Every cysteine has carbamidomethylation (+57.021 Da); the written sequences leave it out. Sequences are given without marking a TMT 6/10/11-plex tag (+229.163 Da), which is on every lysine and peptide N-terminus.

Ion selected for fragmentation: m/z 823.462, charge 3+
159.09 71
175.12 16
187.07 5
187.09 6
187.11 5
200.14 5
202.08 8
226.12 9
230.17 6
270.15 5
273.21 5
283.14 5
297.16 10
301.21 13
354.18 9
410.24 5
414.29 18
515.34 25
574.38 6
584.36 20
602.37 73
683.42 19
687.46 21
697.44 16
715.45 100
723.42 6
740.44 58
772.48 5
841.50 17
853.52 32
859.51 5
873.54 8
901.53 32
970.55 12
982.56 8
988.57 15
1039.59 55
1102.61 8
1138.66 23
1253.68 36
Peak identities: imm. W at 159.09 | y1 at 175.12 | GE internal at 187.07 | SN internal at 202.08 | PQ internal at 226.12 | intact tag at 230.17 | a1 at 273.21 | GPQ internal at 283.14 | PQA internal at 297.16 | b1 at 301.21 | GPQA internal at 354.18 | PQAL internal at 410.24 | b2 at 414.29 | b3 at 515.34 | a4 at 574.38 | b4-H2O at 584.36 | b4 at 602.37 | y6 at 683.42 | a5 at 687.46 | b5-H2O at 697.44 | b5 at 715.45 | y7-NH3 at 723.42 | y7 at 740.44 | y8 at 853.52 | a6 at 873.54 | b6 at 901.53 | b7-H2O at 970.55 | y9 at 982.56 | b7 at 988.57 | y10 at 1039.59 | b8 at 1102.61 | y11 at 1138.66 | y12 at 1253.68
Interpretation: AITSLWSNIDVGEIGPQALVR - 99%
Modifications: only the fixed ones
Molecular formula: C108[13C]4H183N28[15N]O33
Monoisotopic mass: 2467.3638 Da
Cleavages seen: 16 of 20
Precursor neutral mass: 2467.364 Da

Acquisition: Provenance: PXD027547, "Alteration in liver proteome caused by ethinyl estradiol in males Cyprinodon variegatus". Sample species: Cyprinodon variegatus. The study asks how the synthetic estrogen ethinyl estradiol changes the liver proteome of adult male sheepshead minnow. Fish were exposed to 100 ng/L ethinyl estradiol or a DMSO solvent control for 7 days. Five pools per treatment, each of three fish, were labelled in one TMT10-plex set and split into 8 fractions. Experimental condition: run type: fraction series; material: liver; sex: male; TMT mix: 5 ethinyl estradiol 100 ng/L pools and 5 solvent control (DMSO) pools; time: 7 days exposure. Protease for the digest: trypsin. MS/MS acquired on LTQ Orbitrap Elite.